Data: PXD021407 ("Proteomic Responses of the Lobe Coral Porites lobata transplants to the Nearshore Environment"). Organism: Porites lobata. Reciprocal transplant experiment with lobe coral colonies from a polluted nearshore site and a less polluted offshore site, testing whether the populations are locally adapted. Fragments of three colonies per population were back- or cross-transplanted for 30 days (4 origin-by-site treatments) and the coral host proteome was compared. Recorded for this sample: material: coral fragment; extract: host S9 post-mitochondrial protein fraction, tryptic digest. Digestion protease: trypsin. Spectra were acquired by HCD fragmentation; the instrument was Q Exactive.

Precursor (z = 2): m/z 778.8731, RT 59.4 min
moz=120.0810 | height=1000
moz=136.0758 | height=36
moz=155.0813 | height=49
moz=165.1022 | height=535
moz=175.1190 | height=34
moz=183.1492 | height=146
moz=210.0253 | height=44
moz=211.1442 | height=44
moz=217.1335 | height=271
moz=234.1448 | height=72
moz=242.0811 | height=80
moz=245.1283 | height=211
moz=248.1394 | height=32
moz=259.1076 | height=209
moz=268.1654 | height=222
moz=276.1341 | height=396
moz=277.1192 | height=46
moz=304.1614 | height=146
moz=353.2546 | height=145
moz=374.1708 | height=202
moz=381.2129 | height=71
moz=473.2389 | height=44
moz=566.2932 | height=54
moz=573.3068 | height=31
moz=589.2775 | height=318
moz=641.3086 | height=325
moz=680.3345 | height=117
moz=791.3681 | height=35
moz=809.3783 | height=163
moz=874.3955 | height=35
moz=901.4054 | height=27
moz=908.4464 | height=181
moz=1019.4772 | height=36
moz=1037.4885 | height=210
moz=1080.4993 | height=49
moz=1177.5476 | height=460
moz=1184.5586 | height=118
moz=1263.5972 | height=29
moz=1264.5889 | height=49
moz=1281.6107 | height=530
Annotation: 234.1448 y2, 381.2129 y3, 566.2932 y5, 680.3345 y6, 809.3783 y7, 908.4464 y8, 1037.4885 y9, 1184.5586 y10, 1281.6107 y11, 641.3086 y11++, 276.1341 b2, 791.3681 y7-H2O, 1019.4772 y9-H2O, 1263.5972 y11-H2O, 1264.5889 y11-NH3, 259.1076 b2-NH3, 248.1394 a2, 217.1335 int(PF-CO), 245.1283 int(PF), 277.1192 int(FE), 374.1708 int(PFE), 473.2389 int(PFEV), 120.0810 immonium F
What it could be:
#1 FQPFEVENGQFSK (99%)
Modified residues: none
Calculated monoisotopic mass: 1555.7307 Da
Precursor mass error: +0.6 ppm
Share of listed intensity explained: 65%
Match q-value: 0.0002
Source protein: Lysosome-associated membrane glycoprotein 5 (PLOB_00006034, A0ABN8QG07)
Residues: 764-776
Taxon: Porites lobata
Order not fixed by the main ion series: F1-Q2, G9-Q10, S12-K13